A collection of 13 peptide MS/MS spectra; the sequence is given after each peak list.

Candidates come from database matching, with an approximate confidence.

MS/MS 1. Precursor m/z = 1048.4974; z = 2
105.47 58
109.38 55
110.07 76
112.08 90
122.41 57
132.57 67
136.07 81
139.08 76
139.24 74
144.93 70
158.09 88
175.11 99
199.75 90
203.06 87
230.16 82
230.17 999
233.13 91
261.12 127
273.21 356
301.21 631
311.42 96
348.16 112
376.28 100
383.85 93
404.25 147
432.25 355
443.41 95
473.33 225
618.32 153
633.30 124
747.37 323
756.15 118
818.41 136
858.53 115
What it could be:
1. [TMT6plex]-AMWEAWGNPSSPYSAGR (0.90)
Elemental formula: C91[13C]4H135N24[15N]O27S
Error: +0.9 ppm
Explained intensity: 64%
Protein match: Selenocysteine lyase (SCLY, Q96I15)
Explained peaks:
| m/z | ion |
|---|---|
| 230.17 | whole tag |
| 301.21 | b1 |
| 273.21 | a1 |
| 432.25 | b2 |
| 747.37 | b4 |
| 618.32 | b3 |
| 404.25 | a2 |
| 818.41 | b5 |
| 261.12 | internal PY |
| 633.30 | y6-NH3 |
| 348.16 | internal SPY |
| 233.13 | internal PY-CO |

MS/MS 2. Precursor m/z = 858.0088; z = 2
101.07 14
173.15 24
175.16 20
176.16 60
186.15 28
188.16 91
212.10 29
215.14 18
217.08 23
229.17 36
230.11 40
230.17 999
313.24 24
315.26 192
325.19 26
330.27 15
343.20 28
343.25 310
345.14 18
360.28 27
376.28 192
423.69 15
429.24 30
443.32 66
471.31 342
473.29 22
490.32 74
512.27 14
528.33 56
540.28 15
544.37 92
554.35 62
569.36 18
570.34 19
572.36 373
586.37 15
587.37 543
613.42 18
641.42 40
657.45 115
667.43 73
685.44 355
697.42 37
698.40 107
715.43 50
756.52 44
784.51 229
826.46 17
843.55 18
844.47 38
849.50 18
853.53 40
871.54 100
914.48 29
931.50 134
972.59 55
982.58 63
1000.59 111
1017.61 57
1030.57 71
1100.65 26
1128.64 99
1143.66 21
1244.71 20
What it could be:
1. [TMT6plex]-LQTLVSEQPNK[TMT6plex] (0.99)
Elemental formula: C70[13C]8H133N17[15N]2O23
Error: -0.0 ppm
Explained intensity: 90%
Protein match: Kinectin (KTN1, Q86UP2)
Explained peaks:
| m/z | ion |
|---|---|
| 230.17 | whole tag |
| 587.37 | y3 |
| 572.36 | b3 |
| 685.44 | b4 |
| 471.31 | b2 |
| 343.25 | b1 |
| 784.51 | b5 |
| 315.26 | a1 |
| 376.28 | y1 |
| 931.50 | y6 |
| 657.45 | a4 |
| 1000.59 | b7 |
| 698.40 | y4-NH3 |
| 871.54 | b6 |
| 1128.64 | b8 |
| 544.37 | a3 |
| 490.32 | y2 |
| 667.43 | b4-H2O |
| 1030.57 | y7 |
| 443.32 | a2 |
| 982.58 | b7-H2O |
| 554.35 | b3-H2O |
| 972.59 | a7 |
| 715.43 | y4 |
| 756.52 | a5 |
| 853.53 | b6-H2O |
| 230.11 | internal QT |
| 844.47 | y5 |
| 697.42 | y4-H2O |
| 212.10 | internal PN |
| 914.48 | y6-NH3 |
| 343.20 | internal QTL |
| 1100.65 | a8 |
| 325.19 | internal QTL-H2O |
| 217.08 | internal SE |
| 473.29 | y2-NH3 |
| 1143.66 | y8 |
| 1244.71 | y9 |
| 570.34 | y3-NH3 |
| 345.14 | internal SEQ |
| 849.50 | precursor-NH3²⁺ |
| 215.14 | internal TL |
| 843.55 | a6 |
| 569.36 | y3-H2O |
| 826.46 | y5-H2O |
| 101.07 | imm. Q |

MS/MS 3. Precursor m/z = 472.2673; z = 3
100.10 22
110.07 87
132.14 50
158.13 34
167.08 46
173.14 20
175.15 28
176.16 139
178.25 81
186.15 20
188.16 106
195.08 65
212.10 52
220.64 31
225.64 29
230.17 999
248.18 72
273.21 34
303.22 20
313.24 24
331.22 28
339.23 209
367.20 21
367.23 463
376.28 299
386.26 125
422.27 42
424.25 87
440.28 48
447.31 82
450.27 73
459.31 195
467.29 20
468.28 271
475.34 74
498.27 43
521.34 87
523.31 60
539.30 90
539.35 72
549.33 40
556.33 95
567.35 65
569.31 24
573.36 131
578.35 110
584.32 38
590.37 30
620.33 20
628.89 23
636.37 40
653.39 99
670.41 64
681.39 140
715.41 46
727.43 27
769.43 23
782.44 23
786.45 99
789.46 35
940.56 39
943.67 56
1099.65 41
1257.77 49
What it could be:
1. [TMT6plex]-HTVNPNM[Oxidation]K[TMT6plex] (0.99)
Elemental formula: C55[13C]8H105N15[15N]2O17S
Error: -0.2 ppm
Explained intensity: 57%
Protein match: Coagulation factor V (F5, P12259)
Explained peaks:
| m/z | ion |
|---|---|
| 230.17 | whole tag |
| 367.23 | b1 |
| 376.28 | y1 |
| 468.28 | b2 |
| 339.23 | a1 |
| 459.31 | y2-CH4SO |
| 681.39 | b4 |
| 573.36 | y3-CH4SO |
| 110.07 | imm. H |
| 450.27 | b2-H2O |
| 539.35 | a3 |
| 567.35 | b3 |
| 670.41 | y4-CH4SO |
| 523.31 | y2 |
| 440.28 | a2 |
| 549.33 | b3-H2O |
| 225.64 | b2-H2O²⁺ |
| 620.33 | y3-NH3 |

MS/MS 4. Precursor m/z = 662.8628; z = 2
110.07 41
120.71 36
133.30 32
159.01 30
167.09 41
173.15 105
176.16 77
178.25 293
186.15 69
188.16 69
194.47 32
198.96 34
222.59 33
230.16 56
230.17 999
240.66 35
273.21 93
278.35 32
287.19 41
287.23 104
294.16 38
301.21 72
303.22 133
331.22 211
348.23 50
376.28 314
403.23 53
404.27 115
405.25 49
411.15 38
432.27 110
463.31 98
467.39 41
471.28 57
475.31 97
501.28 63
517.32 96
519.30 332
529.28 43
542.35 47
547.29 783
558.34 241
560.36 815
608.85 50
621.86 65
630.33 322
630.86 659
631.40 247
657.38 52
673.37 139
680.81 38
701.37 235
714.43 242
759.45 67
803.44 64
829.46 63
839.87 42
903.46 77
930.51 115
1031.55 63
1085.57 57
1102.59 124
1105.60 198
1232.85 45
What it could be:
1. [TMT6plex]-TTDM[Oxidation]APSK[TMT6plex] (0.99)
Elemental formula: C50[13C]8H99N11[15N]2O19S
Error: +0.0 ppm
Explained intensity: 65%
Protein match: Microtubule-associated protein 4 (MAP4, P27816)
Explained peaks:
| m/z | ion |
|---|---|
| 230.17 | whole tag |
| 560.36 | y3 |
| 547.29 | b3 |
| 630.86 | precursor-CH4SO²⁺ |
| 519.30 | a3 |
| 630.33 | b4-CH4SO |
| 376.28 | y1 |
| 631.40 | y4 |
| 714.43 | y5-CH4SO |
| 701.37 | b5-CH4SO |
| 331.22 | b1 |
| 303.22 | a1 |
| 930.51 | y7-CH4SO |
| 404.27 | a2 |
| 432.27 | b2 |
| 463.31 | y2 |
| 829.46 | y6-CH4SO |
| 542.35 | y3-H2O |
| 529.28 | b3-H2O |

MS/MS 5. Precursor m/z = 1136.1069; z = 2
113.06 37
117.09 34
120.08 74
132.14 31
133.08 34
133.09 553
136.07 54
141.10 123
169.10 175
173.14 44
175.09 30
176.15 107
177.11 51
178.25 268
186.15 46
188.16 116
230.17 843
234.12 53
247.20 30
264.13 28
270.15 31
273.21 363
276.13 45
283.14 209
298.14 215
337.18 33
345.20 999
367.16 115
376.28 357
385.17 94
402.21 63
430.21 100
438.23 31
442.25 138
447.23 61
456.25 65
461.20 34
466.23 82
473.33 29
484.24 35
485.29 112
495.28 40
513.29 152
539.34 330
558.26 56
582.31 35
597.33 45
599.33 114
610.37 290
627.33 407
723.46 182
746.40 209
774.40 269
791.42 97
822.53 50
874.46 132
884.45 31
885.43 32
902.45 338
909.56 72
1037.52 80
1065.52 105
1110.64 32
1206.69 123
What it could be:
1. [TMT6plex]-DPANFQYPAESVLAYK[TMT6plex] (0.99)
Elemental formula: C100[13C]8H161N21[15N]2O30
Error: +0.2 ppm
Explained intensity: 70%
Protein match: NAD(P)H dehydrogenase [quinone] 1 (NQO1, P15559)
Explained peaks:
| m/z | ion |
|---|---|
| 345.20 | b1 |
| 230.17 | whole tag |
| 627.33 | b4 |
| 376.28 | y1 |
| 902.45 | b6 |
| 539.34 | y2 |
| 610.37 | y3 |
| 774.40 | b5 |
| 298.14 | internal PAE |
| 746.40 | a5 |
| 283.14 | internal PAN |
| 723.46 | y4 |
| 169.10 | internal PA |
| 513.29 | b3 |
| 442.25 | b2 |
| 874.46 | a6 |
| 1206.69 | y9 |
| 599.33 | a4 |
| 485.29 | a3 |
| 1065.52 | b7 |
| 430.21 | internal PANF |
| 385.17 | internal PAES |
| 1037.52 | a7 |
| 909.56 | y6 |
| 558.26 | internal PANFQ |
| 822.53 | y5 |
| 597.33 | internal PAESVL |
| 276.13 | internal FQ |
| 495.28 | b3-H2O |
| 484.24 | internal PAESV |
| 461.20 | internal YPAE |
| 885.43 | b6-NH3 |
| 884.45 | b6-H2O |

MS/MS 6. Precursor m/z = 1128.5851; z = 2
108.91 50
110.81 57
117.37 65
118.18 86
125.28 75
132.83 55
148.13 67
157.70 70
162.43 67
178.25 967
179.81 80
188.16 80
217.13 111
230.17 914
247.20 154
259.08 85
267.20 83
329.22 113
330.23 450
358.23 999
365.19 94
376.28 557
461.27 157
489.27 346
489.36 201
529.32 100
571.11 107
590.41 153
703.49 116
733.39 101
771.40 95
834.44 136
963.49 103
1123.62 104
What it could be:
1. [TMT6plex]-QMPFTEMSEENITIK[TMT6plex] (0.99)
Elemental formula: C93[13C]8H164N20[15N]2O31S2
Error: -1.2 ppm
Explained intensity: 60%
Protein match: DNA mismatch repair protein Msh2 (MSH2, P43246)
Explained peaks:
| m/z | ion |
|---|---|
| 358.23 | b1 |
| 230.17 | whole tag |
| 376.28 | y1 |
| 330.23 | a1 |
| 489.27 | b2 |
| 489.36 | y2 |
| 461.27 | a2 |
| 590.41 | y3 |
| 834.44 | b5 |
| 703.49 | y4 |
| 963.49 | b6 |
| 733.39 | b4 |

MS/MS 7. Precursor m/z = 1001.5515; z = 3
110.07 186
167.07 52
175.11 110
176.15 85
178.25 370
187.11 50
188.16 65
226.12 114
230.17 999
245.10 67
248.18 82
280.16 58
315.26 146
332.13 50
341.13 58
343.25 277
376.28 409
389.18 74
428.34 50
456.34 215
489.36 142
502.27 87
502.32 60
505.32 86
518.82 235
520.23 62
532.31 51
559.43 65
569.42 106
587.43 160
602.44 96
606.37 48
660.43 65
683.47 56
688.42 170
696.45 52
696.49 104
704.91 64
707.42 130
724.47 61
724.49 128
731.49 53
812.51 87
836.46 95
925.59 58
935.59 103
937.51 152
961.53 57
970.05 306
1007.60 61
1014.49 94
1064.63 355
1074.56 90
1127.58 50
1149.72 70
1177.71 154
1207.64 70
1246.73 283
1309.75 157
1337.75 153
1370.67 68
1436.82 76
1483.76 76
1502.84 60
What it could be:
1. [TMT6plex]-K[TMT6plex]HPNEIC[Carbamidomethyl]VPM[Oxidation]SVEFEELLK[TMT6plex] (0.99)
Elemental formula: C126[13C]12H223N28[15N]3O38S2
Error: +3.4 ppm
Explained intensity: 44%
Protein match: Splicing factor 3A subunit 3 (SF3A3, Q12874)
Explained peaks:
| m/z | ion |
|---|---|
| 230.17 | whole tag |
| 376.28 | y1 |
| 1064.63 | b5 |
| 110.07 | imm. H |
| 587.43 | b1 |
| 1309.75 | a7 |
| 1177.71 | b6 |
| 1337.75 | b7 |
| 489.36 | y2 |
| 724.49 | b2 |
| 696.49 | a2 |
| 935.59 | b4 |
| 602.44 | y3 |
| 1436.82 | b8 |
| 1149.72 | a6 |
| 559.43 | a1 |
| 1007.60 | y6 |
| 1502.84 | y11-CH4SO |
| 731.49 | y4 |
| 332.13 | internal PM[Oxidation]S |
| 1127.58 | b15-H2O²⁺ |

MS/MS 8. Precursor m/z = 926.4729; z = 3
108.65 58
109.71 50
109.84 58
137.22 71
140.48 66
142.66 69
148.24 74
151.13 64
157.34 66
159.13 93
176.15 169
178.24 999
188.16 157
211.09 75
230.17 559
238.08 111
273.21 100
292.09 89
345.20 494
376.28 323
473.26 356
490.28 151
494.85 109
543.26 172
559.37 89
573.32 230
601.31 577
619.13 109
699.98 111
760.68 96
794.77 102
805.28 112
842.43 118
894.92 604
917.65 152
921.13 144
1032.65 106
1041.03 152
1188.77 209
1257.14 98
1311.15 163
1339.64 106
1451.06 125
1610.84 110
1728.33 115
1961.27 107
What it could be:
1. [TMT6plex]-DQQPSGSEGEDDDAEAALK[TMT6plex]K[TMT6plex] (0.90)
Elemental formula: C107[13C]12H192N27[15N]3O45
Error: -0.1 ppm
Explained intensity: 39%
Protein match: THUMP domain-containing protein 1 (THUMPD1, Q9NXG2)
Explained peaks:
| m/z | ion |
|---|---|
| 601.31 | b3 |
| 230.17 | whole tag |
| 345.20 | b1 |
| 473.26 | b2 |
| 376.28 | y1 |
| 573.32 | a3 |
| 1188.77 | y7 |
| 917.65 | y4 |
| 842.43 | b6 |
| 494.85 | y5²⁺ |
| 559.37 | y6²⁺ |

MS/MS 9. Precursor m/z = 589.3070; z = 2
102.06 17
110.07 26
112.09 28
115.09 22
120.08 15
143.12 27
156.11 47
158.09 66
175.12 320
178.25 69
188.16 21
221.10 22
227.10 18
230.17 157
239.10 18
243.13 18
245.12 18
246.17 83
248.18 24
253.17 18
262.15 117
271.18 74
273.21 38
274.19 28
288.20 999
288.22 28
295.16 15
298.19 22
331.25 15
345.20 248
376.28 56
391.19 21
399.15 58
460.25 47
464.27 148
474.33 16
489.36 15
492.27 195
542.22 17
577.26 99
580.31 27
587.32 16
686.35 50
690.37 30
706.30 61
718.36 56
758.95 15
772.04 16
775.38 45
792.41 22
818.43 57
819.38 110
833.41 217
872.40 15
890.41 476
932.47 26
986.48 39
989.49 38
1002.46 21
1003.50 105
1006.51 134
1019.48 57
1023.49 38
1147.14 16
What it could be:
1. [TMT6plex]-DFPEGDIR (0.99)
Elemental formula: C49[13C]4H81N12[15N]O17
Error: +1.4 ppm
Explained intensity: 66%
Protein match: Lipid droplet-associated hydrolase (LDAH, Q9H6V9)
Explained peaks:
| m/z | ion |
|---|---|
| 288.20 | y2 |
| 890.41 | b6 |
| 175.12 | y1 |
| 345.20 | b1 |
| 833.41 | y7 |
| 492.27 | b2 |
| 230.17 | whole tag |
| 464.27 | a2 |
| 271.18 | y2-NH3 |
| 158.09 | y1-NH3 |
| 399.15 | internal PEGD |
| 718.36 | b4 |
| 686.35 | y6 |
| 460.25 | y4 |
| 775.38 | b5 |
| 690.37 | a4 |
| 112.09 | imm. R-NH3 |
| 227.10 | internal PE |
| 102.06 | imm. E |
| 120.08 | imm. F |
| 872.40 | b6-H2O |

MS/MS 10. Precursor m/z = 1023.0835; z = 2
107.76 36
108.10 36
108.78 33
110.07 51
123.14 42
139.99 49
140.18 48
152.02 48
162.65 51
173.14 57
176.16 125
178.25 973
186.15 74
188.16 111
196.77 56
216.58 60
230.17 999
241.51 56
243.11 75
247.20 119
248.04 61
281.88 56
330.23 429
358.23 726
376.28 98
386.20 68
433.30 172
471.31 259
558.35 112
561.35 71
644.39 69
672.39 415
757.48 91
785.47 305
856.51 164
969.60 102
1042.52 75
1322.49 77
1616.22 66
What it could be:
1. [TMT6plex]-QLSNLALLC[Carbamidomethyl]QNQGK[TMT6plex] (0.99)
Elemental formula: C82[13C]8H155N23[15N]2O26S
Error: +1.0 ppm
Explained intensity: 62%
Protein match: Kinesin light chain 2 (KLC2, Q9H0B6)
Explained peaks:
| m/z | ion |
|---|---|
| 230.17 | whole tag |
| 358.23 | b1 |
| 330.23 | a1 |
| 672.39 | b4 |
| 785.47 | b5 |
| 471.31 | b2 |
| 433.30 | y2 |
| 856.51 | b6 |
| 558.35 | b3 |
| 376.28 | y1 |
| 757.48 | a5 |
| 243.11 | internal QN |
| 561.35 | y3 |
| 644.39 | a4 |
| 386.20 | internal SNLA |

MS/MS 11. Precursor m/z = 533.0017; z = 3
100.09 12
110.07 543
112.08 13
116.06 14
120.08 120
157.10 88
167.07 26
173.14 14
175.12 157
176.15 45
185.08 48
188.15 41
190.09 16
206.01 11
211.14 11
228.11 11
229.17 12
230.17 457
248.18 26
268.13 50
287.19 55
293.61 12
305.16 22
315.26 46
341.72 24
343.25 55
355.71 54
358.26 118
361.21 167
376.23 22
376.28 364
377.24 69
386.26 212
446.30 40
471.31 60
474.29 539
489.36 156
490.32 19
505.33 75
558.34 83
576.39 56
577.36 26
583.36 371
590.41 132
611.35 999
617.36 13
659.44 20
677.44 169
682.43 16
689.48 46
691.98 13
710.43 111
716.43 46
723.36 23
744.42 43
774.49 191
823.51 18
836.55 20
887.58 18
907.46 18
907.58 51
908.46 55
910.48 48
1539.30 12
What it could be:
1. [TMT6plex]-MLHVLPSTIK[TMT6plex] (0.99)
Elemental formula: C68[13C]8H131N15[15N]2O17S
Error: -0.4 ppm
Explained intensity: 71%
Protein match: Probable RNA-binding protein 19 (RBM19, Q9Y4C8)
Explained peaks:
| m/z | ion |
|---|---|
| 611.35 | b3 |
| 110.07 | imm. H |
| 474.29 | b2 |
| 230.17 | whole tag |
| 583.36 | a3 |
| 376.28 | y1 |
| 774.49 | y5 |
| 677.44 | y4 |
| 361.21 | b1 |
| 489.36 | y2 |
| 590.41 | y3 |
| 358.26 | y1-H2O |
| 710.43 | b4 |
| 287.19 | y3-NH3²⁺ |
| 355.71 | b4²⁺ |
| 446.30 | a2 |
| 659.44 | y4-H2O |
| 823.51 | b5 |
| 887.58 | y6 |
| 682.43 | a4 |
| 211.14 | internal LP |

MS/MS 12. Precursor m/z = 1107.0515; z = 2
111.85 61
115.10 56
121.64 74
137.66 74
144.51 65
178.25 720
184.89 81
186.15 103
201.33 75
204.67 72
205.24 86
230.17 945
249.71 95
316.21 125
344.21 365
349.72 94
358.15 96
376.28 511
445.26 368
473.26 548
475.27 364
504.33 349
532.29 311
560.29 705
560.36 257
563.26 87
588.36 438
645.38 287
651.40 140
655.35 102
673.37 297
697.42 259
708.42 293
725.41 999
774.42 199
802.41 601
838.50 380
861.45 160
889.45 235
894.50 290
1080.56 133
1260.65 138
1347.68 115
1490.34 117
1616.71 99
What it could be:
1. [TMT6plex]-NESLESPM[Oxidation]GEWGFQK[TMT6plex] (0.99)
Elemental formula: C92[13C]8H151N21[15N]2O31S
Error: +0.4 ppm
Explained intensity: 56%
Protein match: Starch-binding domain-containing protein 1 (STBD1, O95210)
Explained peaks:
| m/z | ion |
|---|---|
| 230.17 | whole tag |
| 560.29 | b3 |
| 802.41 | b5 |
| 473.26 | b2 |
| 376.28 | y1 |
| 445.26 | a2 |
| 344.21 | b1 |
| 504.33 | y2 |
| 532.29 | a3 |
| 673.37 | b4 |
| 708.42 | y4 |
| 894.50 | y5 |
| 645.38 | a4 |
| 889.45 | b6 |
| 774.42 | a5 |
| 861.45 | a6 |
| 651.40 | y3 |
| 1080.56 | y7 |

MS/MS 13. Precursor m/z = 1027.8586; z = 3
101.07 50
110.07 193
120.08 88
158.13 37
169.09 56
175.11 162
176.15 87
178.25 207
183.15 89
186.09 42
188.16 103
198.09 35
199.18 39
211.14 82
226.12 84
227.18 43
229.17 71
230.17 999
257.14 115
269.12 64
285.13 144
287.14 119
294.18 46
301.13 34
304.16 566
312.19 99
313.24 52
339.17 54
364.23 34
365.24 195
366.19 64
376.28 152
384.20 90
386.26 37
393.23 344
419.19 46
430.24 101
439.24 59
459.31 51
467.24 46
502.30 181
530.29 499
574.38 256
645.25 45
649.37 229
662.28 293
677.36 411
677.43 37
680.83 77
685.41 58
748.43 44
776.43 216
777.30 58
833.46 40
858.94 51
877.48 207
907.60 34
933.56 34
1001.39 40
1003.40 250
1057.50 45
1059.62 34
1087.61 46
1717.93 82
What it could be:
1. [TMT6plex]-YHFVTPLTSM[Oxidation]VVTK[TMT6plex]PEDNEDER (0.99)
Elemental formula: C130[13C]8H215N31[15N]2O44S
Error: +0.3 ppm
Explained intensity: 72%
Protein match: Inter-alpha-trypsin inhibitor heavy chain H3 (ITIH3, Q06033)
Explained peaks:
| m/z | ion |
|---|---|
| 230.17 | whole tag |
| 304.16 | y2 |
| 530.29 | b2 |
| 677.36 | b3 |
| 393.23 | b1 |
| 662.28 | y5 |
| 1003.40 | y8 |
| 649.37 | a3 |
| 776.43 | b4 |
| 877.48 | b5 |
| 365.24 | a1 |
| 110.07 | imm. H |
| 502.30 | a2 |
| 285.13 | internal HF |
| 287.14 | y2-NH3 |
| 257.14 | internal HF-CO |
| 430.24 | b5-H2O²⁺ |
| 312.19 | internal TPL |
| 384.20 | internal HFV |
| 211.14 | internal PL |
| 680.83 | y9²⁺ |
| 439.24 | b5²⁺ |
| 777.30 | y6 |
| 685.41 | internal TK[TMT6plex]PE |
| 459.31 | internal TK[TMT6plex] |
| 294.18 | internal TPL-H2O |
| 419.19 | y3 |
| 1087.61 | b7 |
| 645.25 | y5-NH3 |
| 748.43 | a4 |
| 1059.62 | a7 |

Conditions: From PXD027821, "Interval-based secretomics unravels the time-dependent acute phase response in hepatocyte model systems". Taxon: Homo sapiens. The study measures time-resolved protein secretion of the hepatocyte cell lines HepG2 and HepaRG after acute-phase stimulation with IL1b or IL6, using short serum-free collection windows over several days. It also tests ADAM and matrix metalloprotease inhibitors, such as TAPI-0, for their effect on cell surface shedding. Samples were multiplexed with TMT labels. Secretomes dried, processed by SP3, digested with trypsin/LysC, TMT-labelled, pooled, high-pH reversed-phase fractionated into 8 fractions; nanoLC C18 50 cm, DDA on Q Exactive Plus or Orbitrap Fusion Lumos. Digestion: trypsin.